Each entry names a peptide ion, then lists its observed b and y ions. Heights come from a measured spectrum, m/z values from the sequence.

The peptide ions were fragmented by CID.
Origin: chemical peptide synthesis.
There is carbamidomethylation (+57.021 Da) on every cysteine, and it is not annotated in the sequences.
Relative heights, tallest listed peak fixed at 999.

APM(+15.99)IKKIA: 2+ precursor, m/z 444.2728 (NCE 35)
169.097/50 [b2]
203.139/90 [y2]
279.159/10 [b5²⁺]
316.133/70 [b3]
331.234/90 [y3]
343.207/80 [b6²⁺]
360.228/280 [y6²⁺]
399.749/999 [b7²⁺]
408.754/589 [y7²⁺]
429.217/120 [b4]
459.329/40 [y4]
557.312/60 [b5]
572.413/110 [y5]
685.407/130 [b6]
719.448/100 [y6]

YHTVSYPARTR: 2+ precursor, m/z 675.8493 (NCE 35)
276.167/73 [y2]
294.642/12 [b5²⁺]
300.682/37 [y5²⁺]
301.130/999 [b2]
376.174/61 [b6²⁺]
382.214/12 [y6²⁺]
402.177/219 [b3]
425.730/24 [y7²⁺]
432.268/24 [y3]
460.219/37 [b8²⁺]
475.264/49 [y8²⁺]
501.246/37 [b4]
503.305/49 [y4]
525.788/901 [y9²⁺]
538.270/12 [b9²⁺]
588.278/158 [b5]
588.793/73 [b10²⁺]
594.318/292 [y10²⁺]
600.358/463 [y5]
751.341/61 [b6]
763.421/171 [y6]
848.394/24 [b7]
850.453/341 [y7]
919.431/24 [b8]
949.521/195 [y8]
1050.569/341 [y9]
1075.532/97 [b9]
1176.580/195 [b10]

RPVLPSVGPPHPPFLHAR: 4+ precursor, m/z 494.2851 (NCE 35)
282.187/20 [b5²⁺]
325.703/30 [b6²⁺]
353.230/80 [b3]
375.237/50 [b7²⁺]
383.215/10 [y3]
390.217/90 [y10³⁺]
403.748/220 [b8²⁺]
409.224/250 [y11³⁺]
419.240/200 [y7²⁺]
442.247/100 [y12³⁺]
466.314/300 [b4]
471.258/10 [y13³⁺]
487.770/10 [y8²⁺]
503.609/330 [y14³⁺]
536.296/60 [y9²⁺]
541.304/30 [y15³⁺]
569.330/10 [b11²⁺]
584.822/460 [y10²⁺]
606.677/10 [y17³⁺]
613.333/999 [y11²⁺]
650.398/80 [b6]
662.867/130 [y12²⁺]
706.383/100 [y13²⁺]
749.467/40 [b7]
754.910/50 [y14²⁺]
837.473/20 [y7]

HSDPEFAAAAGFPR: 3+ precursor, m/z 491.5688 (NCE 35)
272.172/70 [y2]
309.672/20 [y6²⁺]
345.190/30 [y7²⁺]
357.148/20 [b6²⁺]
380.709/10 [y8²⁺]
392.667/300 [b7²⁺]
419.240/250 [y3]
428.185/789 [b8²⁺]
437.178/10 [b4]
454.243/40 [y9²⁺]
463.704/919 [b9²⁺]
476.262/999 [y4]
499.222/140 [b10²⁺]
527.733/260 [b11²⁺]
547.299/310 [y5]
566.221/20 [b5]
601.267/80 [b12²⁺]
618.336/130 [y6]
624.804/10 [y12²⁺]
689.373/30 [y7]
713.289/40 [b6]
784.326/70 [b7]
855.363/80 [b8]
926.400/40 [b9]

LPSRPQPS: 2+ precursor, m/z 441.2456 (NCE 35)
203.103/320 [y2]
211.144/60 [b2]
340.198/50 [b6²⁺]
384.704/999 [y7²⁺]
388.724/110 [b7²⁺]
428.214/50 [y4]
454.277/70 [b4]
551.330/20 [b5]
584.315/20 [y5]
671.347/240 [y6]
679.389/500 [b6]
768.400/150 [y7]

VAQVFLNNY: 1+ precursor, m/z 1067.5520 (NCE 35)
398.240/20 [b4]
410.167/30 [y3]
523.251/70 [y4]
545.308/220 [b5]
658.392/490 [b6]
670.320/380 [y5]
769.388/170 [y6]
772.435/410 [b7]
886.478/999 [b8]
897.446/210 [y7]
968.484/60 [y8]

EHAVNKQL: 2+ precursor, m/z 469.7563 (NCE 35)
251.653/20 [y4²⁺]
260.160/140 [y2]
267.109/639 [b2]
276.132/40 [b5²⁺]
338.146/280 [b3]
340.180/60 [b6²⁺]
388.255/210 [y3]
404.209/679 [b7²⁺]
405.235/400 [y7²⁺]
437.214/370 [b4]
502.298/579 [y4]
551.257/100 [b5]
601.367/549 [y5]
672.404/999 [y6]
679.352/519 [b6]
807.411/30 [b7]

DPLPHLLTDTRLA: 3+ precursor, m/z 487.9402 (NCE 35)
213.087/90 [b2]
230.648/30 [y4²⁺]
280.645/10 [b5²⁺]
288.161/20 [y5²⁺]
326.171/260 [b3]
337.187/90 [b6²⁺]
338.685/80 [y6²⁺]
393.729/220 [b7²⁺]
395.227/70 [y7²⁺]
423.224/20 [b4]
444.253/200 [b8²⁺]
451.769/40 [y8²⁺]
460.288/340 [y4]
501.766/150 [b9²⁺]
520.298/200 [y9²⁺]
552.290/10 [b10²⁺]
560.283/390 [b5]
568.825/999 [y10²⁺]
575.315/240 [y5]
625.367/559 [y11²⁺]
630.341/10 [b11²⁺]
673.367/110 [b6]
673.893/90 [y12²⁺]
676.362/350 [y6]
786.451/80 [b7]
789.446/70 [y7]
887.499/20 [b8]
902.531/30 [y8]
1002.525/40 [b9]

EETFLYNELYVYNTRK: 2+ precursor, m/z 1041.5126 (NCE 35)
360.140/50 [b3]
404.262/60 [y3]
507.209/50 [b4]
518.305/230 [y4]
593.317/20 [y9²⁺]
620.293/100 [b5]
650.338/40 [y10²⁺]
681.368/999 [y5]
731.870/100 [y11²⁺]
780.436/789 [y6]
783.356/60 [b6]
788.412/110 [y12²⁺]
861.946/180 [y13²⁺]
897.399/50 [b7]
912.470/759 [y14²⁺]
943.500/969 [y7]
968.460/70 [b15²⁺]
976.991/250 [y15²⁺]
1026.442/110 [b8]
1056.584/549 [y8]
1139.526/90 [b9]
1185.626/380 [y9]
1299.669/949 [y10]
1302.589/90 [b10]
1401.657/100 [b11]
1462.733/959 [y11]
1564.721/20 [b12]
1575.817/240 [y12]
1722.885/30 [y13]
1935.912/20 [b15]

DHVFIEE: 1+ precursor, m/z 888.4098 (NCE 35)
253.093/60 [b2]
352.162/420 [b3]
390.187/30 [y3]
499.230/569 [b4]
537.255/50 [y4]
612.314/969 [b5]
636.324/90 [y5]
741.357/999 [b6]
773.383/100 [y6]

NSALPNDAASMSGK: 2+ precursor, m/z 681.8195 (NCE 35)
202.082/70 [b2]
273.119/280 [b3]
291.166/20 [y3]
386.203/270 [b4]
422.207/20 [y4]
489.221/70 [y10²⁺]
509.239/40 [y5]
545.763/50 [y11²⁺]
580.276/20 [y6]
581.282/60 [y12²⁺]
624.798/40 [y13²⁺]
651.313/30 [y7]
712.326/10 [b7]
766.340/20 [y8]
783.363/40 [b8]
854.400/10 [b9]
941.432/10 [b10]
977.436/999 [y10]
1072.473/10 [b11]
1090.520/130 [y11]
1161.557/40 [y12]

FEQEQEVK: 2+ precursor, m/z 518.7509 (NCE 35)
147.113/10 [y1]
246.181/90 [y2]
277.118/400 [b2]
375.224/60 [y3]
380.695/90 [y6²⁺]
405.177/80 [b3]
445.217/30 [y7²⁺]
503.282/110 [y4]
534.219/40 [b4]
632.325/230 [y5]
662.278/40 [b5]
760.384/999 [y6]
791.321/80 [b6]
889.426/60 [y7]
890.389/160 [b7]

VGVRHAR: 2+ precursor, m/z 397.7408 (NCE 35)
157.097/150 [b2]
175.119/769 [y1]
246.156/180 [y2]
256.166/130 [b3]
270.162/150 [y4²⁺]
275.166/50 [b5²⁺]
310.685/230 [b6²⁺]
319.696/619 [y5²⁺]
348.207/230 [y6²⁺]
383.215/699 [y3]
412.267/300 [b4]
539.316/110 [y4]
549.326/240 [b5]
620.363/999 [b6]
638.385/370 [y5]